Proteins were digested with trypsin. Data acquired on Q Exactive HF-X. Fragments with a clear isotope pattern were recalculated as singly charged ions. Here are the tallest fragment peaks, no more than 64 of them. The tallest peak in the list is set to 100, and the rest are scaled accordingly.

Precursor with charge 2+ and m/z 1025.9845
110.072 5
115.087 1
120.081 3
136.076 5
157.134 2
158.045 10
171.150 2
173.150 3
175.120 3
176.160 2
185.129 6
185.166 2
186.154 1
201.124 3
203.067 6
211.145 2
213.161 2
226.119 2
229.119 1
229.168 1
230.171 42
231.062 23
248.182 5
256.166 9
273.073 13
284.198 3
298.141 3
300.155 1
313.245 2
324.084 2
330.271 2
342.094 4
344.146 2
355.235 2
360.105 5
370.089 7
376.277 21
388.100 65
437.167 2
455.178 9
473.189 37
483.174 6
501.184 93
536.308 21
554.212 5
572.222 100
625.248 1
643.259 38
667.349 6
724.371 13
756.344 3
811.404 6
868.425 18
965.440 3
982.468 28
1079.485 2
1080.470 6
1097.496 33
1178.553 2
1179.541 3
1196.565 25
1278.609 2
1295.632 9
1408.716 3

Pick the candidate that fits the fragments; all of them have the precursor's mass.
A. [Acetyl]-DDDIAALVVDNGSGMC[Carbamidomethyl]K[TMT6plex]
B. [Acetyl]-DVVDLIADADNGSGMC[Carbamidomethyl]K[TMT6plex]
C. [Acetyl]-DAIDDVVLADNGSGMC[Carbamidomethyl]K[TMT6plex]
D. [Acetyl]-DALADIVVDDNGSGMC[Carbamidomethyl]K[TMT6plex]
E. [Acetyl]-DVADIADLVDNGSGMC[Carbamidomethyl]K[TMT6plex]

[Acetyl]-DDDIAALVVDNGSGMC[Carbamidomethyl]K[TMT6plex], labeled A. Compare the matched b and y ions: 18 for A, 9 for B, 10 for C, 9 for D and 10 for E.

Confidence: 99%
Ion assignments:
157.134,int IA-CO
158.045,b1
185.129,int IA
185.166,int LV-CO
201.124,int DI-CO
203.067,int DD-CO
213.161,int LV
229.119,int DI
230.171,cleaved tag
231.062,int DD
256.166,int IAA
273.073,b2
284.198,int ALV
300.155,int DIA
344.146,int DDI
355.235,int AALV
360.105,a3
370.089,b3-H2O
376.277,y1
388.100,b3
473.189,a4
483.174,b4-H2O
501.184,b4
536.308,y2
554.212,b5-H2O
572.222,b5
625.248,b6-H2O
643.259,b6
667.349,y3
724.371,y4
756.344,b7
811.404,y5
868.425,y6
965.440,y7-NH3
982.468,y7
1079.485,y8-H2O
1080.470,y8-NH3
1097.496,y8
1178.553,y9-H2O
1179.541,y9-NH3
1196.565,y9
1278.609,y10-NH3
1295.632,y10
1408.716,y11